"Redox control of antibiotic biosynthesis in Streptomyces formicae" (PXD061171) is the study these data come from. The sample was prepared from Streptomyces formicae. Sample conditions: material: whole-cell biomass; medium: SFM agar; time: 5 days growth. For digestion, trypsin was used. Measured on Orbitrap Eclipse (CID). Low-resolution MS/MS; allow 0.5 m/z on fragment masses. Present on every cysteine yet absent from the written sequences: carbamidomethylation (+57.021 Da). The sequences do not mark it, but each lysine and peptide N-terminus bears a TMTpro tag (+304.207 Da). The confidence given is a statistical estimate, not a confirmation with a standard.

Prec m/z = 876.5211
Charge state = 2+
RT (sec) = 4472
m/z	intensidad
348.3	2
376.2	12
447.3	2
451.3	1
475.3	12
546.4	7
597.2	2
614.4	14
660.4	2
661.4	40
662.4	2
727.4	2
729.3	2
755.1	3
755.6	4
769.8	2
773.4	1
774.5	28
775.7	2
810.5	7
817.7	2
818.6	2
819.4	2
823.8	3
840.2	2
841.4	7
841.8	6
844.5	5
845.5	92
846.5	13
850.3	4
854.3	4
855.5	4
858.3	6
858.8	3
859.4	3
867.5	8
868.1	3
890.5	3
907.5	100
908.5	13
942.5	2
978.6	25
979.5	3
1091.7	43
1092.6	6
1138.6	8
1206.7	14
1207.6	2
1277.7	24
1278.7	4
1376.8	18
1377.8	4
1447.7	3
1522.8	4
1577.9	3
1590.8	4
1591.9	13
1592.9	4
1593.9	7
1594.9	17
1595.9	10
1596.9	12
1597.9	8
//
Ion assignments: a1 at 348.3, b1 at 376.2, a2 at 447.3, b2 at 475.3, b3 at 546.4, y6 at 614.4, b4 at 661.4, b4 M+1 at 662.4, b5 at 774.5, b5 M+1 at 775.7, y8 at 810.5, b6 at 845.5, b6 M+1 at 846.5, parent-H2O 2+ at 867.5, y9-NH3 at 890.5, y9 at 907.5, y9 M+1 at 908.5, b7 at 942.5, y10 at 978.6, y10 M+1 at 979.5, y11 at 1091.7, y11 M+1 at 1092.6, b9 at 1138.6, y12 at 1206.7, y12 M+1 at 1207.6, y13 at 1277.7, y14 at 1376.8, b12 at 1377.8, b14 at 1577.9
Candidate: AVADLAPPVPAAVTR
Posterior probability: 0.99
PTMs: only the fixed ones | Mass error: +0.6 ppm | Residues the ladder does not order: P8-V9, P10-A12, V13-T14